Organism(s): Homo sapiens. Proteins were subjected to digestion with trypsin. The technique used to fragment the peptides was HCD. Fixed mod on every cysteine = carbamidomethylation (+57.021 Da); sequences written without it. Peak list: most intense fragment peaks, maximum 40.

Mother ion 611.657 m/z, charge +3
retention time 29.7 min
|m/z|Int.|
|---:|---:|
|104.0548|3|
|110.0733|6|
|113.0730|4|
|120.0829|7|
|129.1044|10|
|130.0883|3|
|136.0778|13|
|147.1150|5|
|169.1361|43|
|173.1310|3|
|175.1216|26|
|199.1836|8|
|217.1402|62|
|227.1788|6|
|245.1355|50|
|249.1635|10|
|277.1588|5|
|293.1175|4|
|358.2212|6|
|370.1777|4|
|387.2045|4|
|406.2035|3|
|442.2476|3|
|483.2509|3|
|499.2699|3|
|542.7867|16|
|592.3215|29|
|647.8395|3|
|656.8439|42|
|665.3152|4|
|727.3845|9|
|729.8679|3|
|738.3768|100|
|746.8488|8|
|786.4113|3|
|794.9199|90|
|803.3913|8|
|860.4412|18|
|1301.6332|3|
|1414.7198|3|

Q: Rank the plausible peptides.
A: {"LMIYEVSNRPSGVPDR": "90%"}

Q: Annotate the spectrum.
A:
  175.1216 y1
  387.2045 y3
  727.3845 y7
  442.2476 y8++
  499.2699 y9++
  542.7867 y10++
  592.3215 y11++
  656.8439 y12++
  738.3768 y13++
  794.9199 y14++
  860.4412 y15++
  245.1355 b2
  358.2212 b3
  370.1777 y3-NH3
  647.8395 y12-H2O++
  729.8679 y13-NH3++
  786.4113 y14-NH3++
  217.1402 a2
  249.1635 internal IY-CO
  277.1588 internal IY
  293.1175 internal YE
  406.2035 internal IYE
  104.0548 Imm-M
  136.0778 Imm-Y